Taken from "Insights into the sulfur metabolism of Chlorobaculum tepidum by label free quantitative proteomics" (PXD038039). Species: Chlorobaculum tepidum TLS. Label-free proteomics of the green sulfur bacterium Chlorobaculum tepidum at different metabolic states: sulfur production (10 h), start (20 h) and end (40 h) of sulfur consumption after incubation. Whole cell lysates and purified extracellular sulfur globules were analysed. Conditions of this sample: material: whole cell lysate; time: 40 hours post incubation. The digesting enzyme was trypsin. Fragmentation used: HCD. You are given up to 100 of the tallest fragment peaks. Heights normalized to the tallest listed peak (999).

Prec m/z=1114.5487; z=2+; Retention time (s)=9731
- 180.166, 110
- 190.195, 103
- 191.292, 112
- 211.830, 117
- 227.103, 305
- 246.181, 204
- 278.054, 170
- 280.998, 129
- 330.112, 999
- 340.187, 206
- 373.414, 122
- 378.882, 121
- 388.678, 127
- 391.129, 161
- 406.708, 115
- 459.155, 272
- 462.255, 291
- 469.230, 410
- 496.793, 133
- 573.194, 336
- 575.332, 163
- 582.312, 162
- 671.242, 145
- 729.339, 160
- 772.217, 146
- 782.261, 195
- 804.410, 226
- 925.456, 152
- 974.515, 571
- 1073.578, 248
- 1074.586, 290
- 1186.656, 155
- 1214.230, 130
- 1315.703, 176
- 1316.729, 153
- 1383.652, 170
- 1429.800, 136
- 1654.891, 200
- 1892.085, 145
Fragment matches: 246.181 -> y2 +VK, 462.255 -> y4 +TD, 575.332 -> y5 +L, 804.410 -> y7 +ND, 974.515 -> y9 +GI, 1073.578 -> y10 +V, 1186.656 -> y11 +I, 1315.703 -> y12 +E, 1654.891 -> y15 +PEI, 340.187 -> int PEI, 469.230 -> int PEIE, 582.312 -> int PEIEI, 1074.586 -> y10 iso1
What it could be:
  QAMENPEIEIVGINDLTDVK, probability 0.90
PTMs: none; Molecular formula: C95H158N24O35S; Explained intensity: 40%; Bond coverage: 9 of 19; Source protein: Glyceraldehyde-3-phosphate dehydrogenase (gapA, Q8KCE2); Observed mass: 2227.083 Da